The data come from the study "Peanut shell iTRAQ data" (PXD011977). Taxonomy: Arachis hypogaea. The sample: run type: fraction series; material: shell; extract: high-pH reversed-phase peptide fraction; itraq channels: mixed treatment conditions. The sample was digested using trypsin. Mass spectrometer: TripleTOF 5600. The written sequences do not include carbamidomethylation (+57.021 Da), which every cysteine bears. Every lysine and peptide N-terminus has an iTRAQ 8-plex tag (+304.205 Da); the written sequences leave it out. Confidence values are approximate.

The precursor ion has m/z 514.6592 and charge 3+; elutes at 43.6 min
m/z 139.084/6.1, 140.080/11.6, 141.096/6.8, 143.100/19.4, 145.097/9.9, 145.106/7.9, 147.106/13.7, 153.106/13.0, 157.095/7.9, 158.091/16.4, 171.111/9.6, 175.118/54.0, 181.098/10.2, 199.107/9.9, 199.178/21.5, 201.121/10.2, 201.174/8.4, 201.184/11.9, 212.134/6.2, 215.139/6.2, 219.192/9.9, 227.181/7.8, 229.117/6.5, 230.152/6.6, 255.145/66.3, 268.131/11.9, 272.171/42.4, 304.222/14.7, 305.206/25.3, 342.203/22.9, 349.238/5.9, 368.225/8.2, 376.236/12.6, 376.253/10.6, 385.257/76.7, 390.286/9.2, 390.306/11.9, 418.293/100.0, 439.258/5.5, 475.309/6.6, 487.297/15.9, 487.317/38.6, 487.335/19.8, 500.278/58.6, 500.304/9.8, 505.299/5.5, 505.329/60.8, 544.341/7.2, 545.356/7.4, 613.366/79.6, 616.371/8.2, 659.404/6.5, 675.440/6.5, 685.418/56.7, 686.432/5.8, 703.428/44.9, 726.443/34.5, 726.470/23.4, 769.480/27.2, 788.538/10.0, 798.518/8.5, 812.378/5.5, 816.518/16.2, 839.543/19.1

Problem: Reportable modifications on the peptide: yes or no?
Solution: No, none to report.

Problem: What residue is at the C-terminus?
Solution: Arginine (R)

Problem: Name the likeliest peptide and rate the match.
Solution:
1) ISPTILLDIPR - 99%

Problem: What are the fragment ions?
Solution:
y1-NH3+	158.091
int. PT-CO	171.111
y1+	175.118
int. PT-H2O	181.098
int. PT	199.107
int. LD-CO	201.121
int. TI	215.139
int. LD	229.117
y2-NH3+	255.145
y2+	272.171
int. LLD	342.203
y3-NH3+	368.225
y3+	385.257
a1+	390.306
b1+	418.293
b2-H2O+	487.317
y4+	500.278
b2+	505.329
y5+	613.366
b4-H2O+	685.418
b4+	703.428
y6+	726.443
b5-H2O+	798.518
b5+	816.518
y7+	839.543

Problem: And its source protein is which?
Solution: Aldehyde dehydrogenase (Ahy_A07g035083, A0A445CDC1), residues 337 to 347; the same sequence is also encoded elsewhere (other genes: 1).

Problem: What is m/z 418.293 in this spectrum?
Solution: The ion b1+ accounts for m/z 418.293: the first residue (I), charge 1+.

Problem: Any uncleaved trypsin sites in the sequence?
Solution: Zero missed sites.

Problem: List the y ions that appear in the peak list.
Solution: y1, y2, y3, y4, y5, y6 and y7.